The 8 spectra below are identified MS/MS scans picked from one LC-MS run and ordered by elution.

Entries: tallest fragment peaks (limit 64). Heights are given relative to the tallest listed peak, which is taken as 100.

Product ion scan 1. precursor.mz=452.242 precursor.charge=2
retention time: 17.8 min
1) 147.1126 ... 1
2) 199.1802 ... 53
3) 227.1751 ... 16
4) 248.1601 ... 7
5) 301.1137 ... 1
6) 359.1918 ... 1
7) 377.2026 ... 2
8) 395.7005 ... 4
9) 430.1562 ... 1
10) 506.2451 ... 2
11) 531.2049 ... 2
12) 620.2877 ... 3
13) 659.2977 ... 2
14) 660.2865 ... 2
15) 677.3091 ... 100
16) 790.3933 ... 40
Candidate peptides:
1. ILGNEETK [99%]
Assigned peaks: 147.1126 [y1+], 199.1802 [a2+], 227.1751 [b2+], 248.1601 [y2+], 301.1137 [GNE internal], 359.1918 [y3-H2O+], 377.2026 [y3+], 395.7005 [y7++], 430.1562 [GNEE internal], 506.2451 [y4+], 620.2877 [y5+], 659.2977 [y6-H2O+], 660.2865 [y6-NH3+], 677.3091 [y6+], 790.3933 [y7+]

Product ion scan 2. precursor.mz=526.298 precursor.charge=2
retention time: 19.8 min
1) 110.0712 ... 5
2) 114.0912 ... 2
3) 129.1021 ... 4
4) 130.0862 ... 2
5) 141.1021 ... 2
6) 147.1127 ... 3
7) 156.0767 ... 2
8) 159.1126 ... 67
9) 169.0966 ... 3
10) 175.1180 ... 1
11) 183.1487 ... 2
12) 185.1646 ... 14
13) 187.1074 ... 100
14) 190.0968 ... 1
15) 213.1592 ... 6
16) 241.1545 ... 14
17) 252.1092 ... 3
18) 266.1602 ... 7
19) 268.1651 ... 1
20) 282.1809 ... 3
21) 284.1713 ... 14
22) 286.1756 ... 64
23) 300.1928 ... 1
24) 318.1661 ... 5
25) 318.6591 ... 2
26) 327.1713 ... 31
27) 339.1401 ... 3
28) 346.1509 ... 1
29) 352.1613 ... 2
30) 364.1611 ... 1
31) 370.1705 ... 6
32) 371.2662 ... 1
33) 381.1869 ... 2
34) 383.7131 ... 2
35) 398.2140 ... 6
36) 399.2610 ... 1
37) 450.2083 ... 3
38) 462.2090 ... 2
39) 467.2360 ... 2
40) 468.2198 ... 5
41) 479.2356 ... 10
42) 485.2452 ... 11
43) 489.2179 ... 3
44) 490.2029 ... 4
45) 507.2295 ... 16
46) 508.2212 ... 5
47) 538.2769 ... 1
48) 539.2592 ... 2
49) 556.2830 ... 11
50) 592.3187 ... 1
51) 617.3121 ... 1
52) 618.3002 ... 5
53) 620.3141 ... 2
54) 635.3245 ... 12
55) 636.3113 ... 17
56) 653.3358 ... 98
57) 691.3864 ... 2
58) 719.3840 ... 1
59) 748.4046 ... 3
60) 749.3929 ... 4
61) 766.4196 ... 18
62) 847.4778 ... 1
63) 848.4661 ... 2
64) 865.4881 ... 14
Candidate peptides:
1. SVVLPASNHK [99%]
Assigned peaks: 110.0712 [imm. H], 129.1021 [y1-H2O+], 130.0862 [y1-NH3+], 147.1127 [y1+], 159.1126 [a2+], 169.0966 [b2-H2O+], 185.1646 [VL-CO internal], 187.1074 [b2+], 213.1592 [VL internal], 252.1092 [NH internal], 266.1602 [y2-H2O+], 268.1651 [b3-H2O+], 282.1809 [LPA internal], 284.1713 [y2+], 286.1756 [b3+], 318.1661 [y6-H2O++], 318.6591 [y6-NH3++], 327.1713 [y6++], 339.1401 [SNH internal], 370.1705 [PASN internal], 371.2662 [a4+], 381.1869 [y3-NH3+], 383.7131 [y7++], 398.2140 [y3+], 399.2610 [b4+], 467.2360 [y4-H2O+], 468.2198 [y4-NH3+], 485.2452 [y4+], 507.2295 [PASNH internal], 538.2769 [y5-H2O+], 539.2592 [y5-NH3+], 556.2830 [y5+], 635.3245 [y6-H2O+], 636.3113 [y6-NH3+], 653.3358 [y6+], 748.4046 [y7-H2O+], 749.3929 [y7-NH3+], 766.4196 [y7+], 847.4778 [y8-H2O+], 848.4661 [y8-NH3+], 865.4881 [y8+]

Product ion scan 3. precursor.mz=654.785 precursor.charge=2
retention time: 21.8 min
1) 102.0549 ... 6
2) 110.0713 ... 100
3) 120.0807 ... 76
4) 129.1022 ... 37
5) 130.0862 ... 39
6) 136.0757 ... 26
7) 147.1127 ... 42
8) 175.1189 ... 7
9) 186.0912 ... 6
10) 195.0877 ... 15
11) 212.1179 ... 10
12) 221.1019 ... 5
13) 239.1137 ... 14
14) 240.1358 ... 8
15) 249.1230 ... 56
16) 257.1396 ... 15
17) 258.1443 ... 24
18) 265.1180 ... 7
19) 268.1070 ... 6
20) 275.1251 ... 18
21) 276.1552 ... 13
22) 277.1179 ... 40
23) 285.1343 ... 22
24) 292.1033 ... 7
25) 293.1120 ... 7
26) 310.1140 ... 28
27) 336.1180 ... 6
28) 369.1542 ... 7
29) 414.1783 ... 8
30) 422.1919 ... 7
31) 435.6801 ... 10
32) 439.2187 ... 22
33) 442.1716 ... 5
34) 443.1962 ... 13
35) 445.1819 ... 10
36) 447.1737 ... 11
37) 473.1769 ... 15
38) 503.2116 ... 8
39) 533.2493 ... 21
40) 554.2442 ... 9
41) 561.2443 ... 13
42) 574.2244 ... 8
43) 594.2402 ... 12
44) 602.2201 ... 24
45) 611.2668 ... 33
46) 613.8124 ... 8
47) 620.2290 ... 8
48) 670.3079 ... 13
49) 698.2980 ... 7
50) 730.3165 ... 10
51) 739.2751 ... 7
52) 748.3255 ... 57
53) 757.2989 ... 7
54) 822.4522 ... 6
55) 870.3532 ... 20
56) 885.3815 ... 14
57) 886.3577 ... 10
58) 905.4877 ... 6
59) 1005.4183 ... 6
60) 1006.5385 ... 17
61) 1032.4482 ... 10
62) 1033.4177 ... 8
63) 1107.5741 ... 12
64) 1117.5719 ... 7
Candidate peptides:
1. FEFHHGDYEK [99%]
Assigned peaks: 102.0549 [imm. E], 110.0713 [imm. H], 120.0807 [imm. F], 129.1022 [y1-H2O+], 130.0862 [y1-NH3+], 136.0757 [imm. Y], 147.1127 [y1+], 195.0877 [HG internal], 249.1230 [a2+], 257.1396 [FH-CO internal], 258.1443 [y2-H2O+], 265.1180 [YE-CO internal], 275.1251 [HH internal], 276.1552 [y2+], 277.1179 [b2+], 285.1343 [FH internal], 293.1120 [YE internal], 310.1140 [HGD internal], 336.1180 [GDY internal], 414.1783 [EFH internal], 422.1919 [y3-NH3+], 435.6801 [b7++], 439.2187 [y3+], 443.1962 [y7++], 447.1737 [HHGD internal], 473.1769 [HGDY internal], 533.2493 [a4+], 554.2442 [y4+], 561.2443 [b4+], 594.2402 [y5-NH3+], 611.2668 [y5+], 670.3079 [a5+], 698.2980 [b5+], 730.3165 [y6-H2O+], 748.3255 [y6+], 870.3532 [b7+], 885.3815 [y7+], 1005.4183 [a8+], 1032.4482 [y8+], 1033.4177 [b8+]

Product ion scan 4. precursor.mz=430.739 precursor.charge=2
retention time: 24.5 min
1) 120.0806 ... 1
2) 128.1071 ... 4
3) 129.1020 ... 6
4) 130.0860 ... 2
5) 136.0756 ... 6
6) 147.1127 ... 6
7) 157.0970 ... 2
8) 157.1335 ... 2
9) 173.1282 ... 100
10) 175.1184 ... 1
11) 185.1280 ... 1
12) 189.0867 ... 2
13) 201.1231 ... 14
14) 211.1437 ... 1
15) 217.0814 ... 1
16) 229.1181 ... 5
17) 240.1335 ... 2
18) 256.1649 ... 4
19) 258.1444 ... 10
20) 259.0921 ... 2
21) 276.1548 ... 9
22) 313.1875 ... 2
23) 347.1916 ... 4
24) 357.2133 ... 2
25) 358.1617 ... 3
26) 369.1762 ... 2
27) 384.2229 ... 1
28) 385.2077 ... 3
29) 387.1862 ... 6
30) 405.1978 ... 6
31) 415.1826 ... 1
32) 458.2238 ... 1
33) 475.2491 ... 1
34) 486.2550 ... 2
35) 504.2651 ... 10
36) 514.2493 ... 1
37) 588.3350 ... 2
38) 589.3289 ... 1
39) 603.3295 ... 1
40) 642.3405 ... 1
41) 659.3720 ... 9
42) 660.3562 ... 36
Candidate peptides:
1. SIGVVEEK [99%]
Assigned peaks: 129.1020 [y1-H2O+], 130.0860 [y1-NH3+], 147.1127 [y1+], 157.0970 [GV internal], 173.1282 [a2+], 201.1231 [b2+], 229.1181 [VE internal], 240.1335 [b3-H2O+], 256.1649 [GVV internal], 258.1444 [b3+], 259.0921 [EE internal], 276.1548 [y2+], 357.2133 [b4+], 358.1617 [VEE internal], 385.2077 [GVVE internal], 387.1862 [y3-H2O+], 405.1978 [y3+], 486.2550 [y4-H2O+], 504.2651 [y4+], 603.3295 [y5+], 642.3405 [y6-H2O+], 660.3562 [y6+]
Looks chimeric with: SLALQAEK (2+, m/z 430.25): 347.1916 [y3+], 475.2491 [y4+], 588.3350 [y5+], 659.3720 [y6+]

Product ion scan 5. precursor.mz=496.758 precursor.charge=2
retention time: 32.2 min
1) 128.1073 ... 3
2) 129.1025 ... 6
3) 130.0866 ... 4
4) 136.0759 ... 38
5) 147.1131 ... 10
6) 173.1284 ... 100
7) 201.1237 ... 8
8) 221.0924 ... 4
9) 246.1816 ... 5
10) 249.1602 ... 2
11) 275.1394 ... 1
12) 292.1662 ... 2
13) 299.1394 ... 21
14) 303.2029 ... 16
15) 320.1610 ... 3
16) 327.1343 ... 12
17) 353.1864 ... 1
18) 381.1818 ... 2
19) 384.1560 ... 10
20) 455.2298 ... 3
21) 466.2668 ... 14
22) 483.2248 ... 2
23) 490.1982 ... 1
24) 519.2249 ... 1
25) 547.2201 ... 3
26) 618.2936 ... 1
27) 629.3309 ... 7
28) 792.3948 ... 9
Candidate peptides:
1. SLYYYGVK [99%]
Assigned peaks: 129.1025 [y1-H2O+], 130.0866 [y1-NH3+], 136.0759 [imm. Y], 147.1131 [y1+], 173.1284 [a2+], 201.1237 [b2+], 221.0924 [YG internal], 246.1816 [y2+], 299.1394 [YY-CO internal], 303.2029 [y3+], 320.1610 [YGV internal], 327.1343 [YY internal], 384.1560 [YYG internal], 466.2668 [y4+], 483.2248 [YYGV internal], 490.1982 [YYY internal], 547.2201 [YYYG internal], 629.3309 [y5+], 792.3948 [y6+]

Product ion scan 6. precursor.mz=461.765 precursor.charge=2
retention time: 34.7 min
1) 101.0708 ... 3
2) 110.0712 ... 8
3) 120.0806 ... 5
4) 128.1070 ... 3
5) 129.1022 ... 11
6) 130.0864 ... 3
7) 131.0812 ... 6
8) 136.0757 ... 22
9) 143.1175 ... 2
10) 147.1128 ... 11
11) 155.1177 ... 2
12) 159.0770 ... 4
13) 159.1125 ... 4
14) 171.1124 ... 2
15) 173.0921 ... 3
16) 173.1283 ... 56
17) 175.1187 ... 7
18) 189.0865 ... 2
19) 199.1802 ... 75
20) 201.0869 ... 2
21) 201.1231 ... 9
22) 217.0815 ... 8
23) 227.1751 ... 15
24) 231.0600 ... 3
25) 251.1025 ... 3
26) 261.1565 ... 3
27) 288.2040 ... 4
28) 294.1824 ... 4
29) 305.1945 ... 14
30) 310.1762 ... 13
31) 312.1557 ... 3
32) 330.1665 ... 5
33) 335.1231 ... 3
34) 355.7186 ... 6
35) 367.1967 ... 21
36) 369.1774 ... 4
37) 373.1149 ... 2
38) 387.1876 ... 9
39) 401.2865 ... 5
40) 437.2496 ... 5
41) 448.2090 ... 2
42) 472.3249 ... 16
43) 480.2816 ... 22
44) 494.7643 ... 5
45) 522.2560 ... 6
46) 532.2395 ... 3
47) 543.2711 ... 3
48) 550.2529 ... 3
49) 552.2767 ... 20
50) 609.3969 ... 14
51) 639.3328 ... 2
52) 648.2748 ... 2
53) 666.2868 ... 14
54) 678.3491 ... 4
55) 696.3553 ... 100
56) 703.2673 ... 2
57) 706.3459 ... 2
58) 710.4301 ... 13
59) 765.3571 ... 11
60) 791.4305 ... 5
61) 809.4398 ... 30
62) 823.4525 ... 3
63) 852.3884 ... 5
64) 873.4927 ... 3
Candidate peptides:
1. LLSELGYK [99%]
Assigned peaks: 129.1022 [y1-H2O+], 130.0864 [y1-NH3+], 136.0757 [imm. Y], 143.1175 [LG-CO internal], 147.1128 [y1+], 171.1124 [LG internal], 173.1283 [LS-CO internal], 189.0865 [SE-CO internal], 199.1802 [a2+], 201.1231 [LS internal], 217.0815 [SE internal], 227.1751 [b2+], 310.1762 [y2+], 312.1557 [LSE-H2O internal], 330.1665 [LSE internal], 367.1967 [y3+], 387.1876 [SELG internal], 480.2816 [y4+], 678.3491 [y6-H2O+], 696.3553 [y6+], 791.4305 [y7-H2O+], 809.4398 [y7+]

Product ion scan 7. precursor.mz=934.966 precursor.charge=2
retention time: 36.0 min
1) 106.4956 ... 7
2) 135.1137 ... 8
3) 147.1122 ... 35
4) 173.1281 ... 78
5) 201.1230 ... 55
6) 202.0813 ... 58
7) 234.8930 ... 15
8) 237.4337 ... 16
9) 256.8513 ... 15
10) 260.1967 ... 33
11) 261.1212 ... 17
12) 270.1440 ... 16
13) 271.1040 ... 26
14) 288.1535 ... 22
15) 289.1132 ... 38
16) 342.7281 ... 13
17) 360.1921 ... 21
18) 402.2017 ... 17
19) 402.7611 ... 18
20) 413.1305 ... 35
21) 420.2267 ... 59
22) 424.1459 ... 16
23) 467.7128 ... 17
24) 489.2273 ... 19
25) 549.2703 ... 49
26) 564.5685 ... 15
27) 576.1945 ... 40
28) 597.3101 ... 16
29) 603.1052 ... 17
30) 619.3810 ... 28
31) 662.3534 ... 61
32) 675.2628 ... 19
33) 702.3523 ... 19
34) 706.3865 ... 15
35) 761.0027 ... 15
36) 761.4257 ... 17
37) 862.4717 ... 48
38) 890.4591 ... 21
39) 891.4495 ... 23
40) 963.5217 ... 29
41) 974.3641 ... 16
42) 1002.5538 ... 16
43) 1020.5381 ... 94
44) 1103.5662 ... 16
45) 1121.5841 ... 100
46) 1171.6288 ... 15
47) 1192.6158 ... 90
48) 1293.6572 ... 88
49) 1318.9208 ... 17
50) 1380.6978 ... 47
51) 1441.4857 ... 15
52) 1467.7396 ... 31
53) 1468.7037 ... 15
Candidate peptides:
1. SLSNSSTATGTTVIEC(cam)IK [99%]
Assigned peaks: 147.1122 [y1+], 173.1281 [a2+], 201.1230 [b2+], 202.0813 [SN internal], 260.1967 [y2+], 270.1440 [b3-H2O+], 271.1040 [SNS-H2O internal], 288.1535 [b3+], 289.1132 [SNS internal], 402.2017 [b4+], 420.2267 [y3+], 489.2273 [b5+], 549.2703 [y4+], 662.3534 [y5+], 761.4257 [y6+], 862.4717 [y7+], 891.4495 [y17++], 963.5217 [y8+], 1020.5381 [y9+], 1103.5662 [y10-H2O+], 1121.5841 [y10+], 1192.6158 [y11+], 1293.6572 [y12+], 1380.6978 [y13+], 1467.7396 [y14+]

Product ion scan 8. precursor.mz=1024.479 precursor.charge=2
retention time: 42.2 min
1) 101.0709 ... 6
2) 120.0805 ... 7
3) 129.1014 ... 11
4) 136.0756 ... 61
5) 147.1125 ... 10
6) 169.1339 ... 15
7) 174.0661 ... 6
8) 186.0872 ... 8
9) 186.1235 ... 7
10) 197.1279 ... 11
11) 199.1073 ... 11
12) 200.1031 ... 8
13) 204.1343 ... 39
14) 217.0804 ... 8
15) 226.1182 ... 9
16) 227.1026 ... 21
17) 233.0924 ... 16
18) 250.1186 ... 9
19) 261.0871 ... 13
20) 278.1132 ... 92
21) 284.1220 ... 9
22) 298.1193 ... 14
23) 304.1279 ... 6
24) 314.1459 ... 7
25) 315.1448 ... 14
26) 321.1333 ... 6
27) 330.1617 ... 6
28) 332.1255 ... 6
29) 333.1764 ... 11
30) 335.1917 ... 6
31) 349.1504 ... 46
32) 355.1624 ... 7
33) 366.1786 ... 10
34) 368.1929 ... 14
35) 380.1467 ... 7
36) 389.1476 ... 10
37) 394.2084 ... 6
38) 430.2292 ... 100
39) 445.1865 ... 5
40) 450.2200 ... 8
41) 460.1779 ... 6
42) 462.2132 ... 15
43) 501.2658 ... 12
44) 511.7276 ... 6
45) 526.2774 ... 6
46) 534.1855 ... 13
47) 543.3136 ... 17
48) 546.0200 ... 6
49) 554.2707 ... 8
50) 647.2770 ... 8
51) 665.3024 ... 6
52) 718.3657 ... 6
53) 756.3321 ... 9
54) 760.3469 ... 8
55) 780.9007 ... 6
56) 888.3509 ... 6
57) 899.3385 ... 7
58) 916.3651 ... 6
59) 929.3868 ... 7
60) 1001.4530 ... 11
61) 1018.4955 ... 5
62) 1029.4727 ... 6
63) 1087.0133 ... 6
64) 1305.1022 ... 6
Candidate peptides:
1. YNAQPVGNWSDC(cam)ILPEGK [90%]
Assigned peaks: 101.0709 [imm. Q], 129.1014 [y1-H2O+], 136.0756 [imm. Y], 147.1125 [y1+], 169.1339 [PV-CO internal], 186.0872 [NA internal], 186.1235 [y2-H2O+], 197.1279 [PV internal], 199.1073 [PE-CO internal], 200.1031 [AQ internal], 204.1343 [y2+], 226.1182 [QP internal], 227.1026 [PE internal], 250.1186 [a2+], 261.0871 [b2-NH3+], 278.1132 [b2+], 284.1220 [PEG internal], 314.1459 [NAQ internal], 332.1255 [b3-NH3+], 333.1764 [y3+], 349.1504 [b3+], 368.1929 [PVGN internal], 389.1476 [WSD internal], 430.2292 [y4+], 460.1779 [b4-NH3+], 543.3136 [y5+], 554.2707 [PVGNW internal], 1001.4530 [y9-NH3+], 1018.4955 [y9+]

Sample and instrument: Recorded for this sample: run type: standard. How were the ions fragmented? By HCD. The peptides are synthetic standards.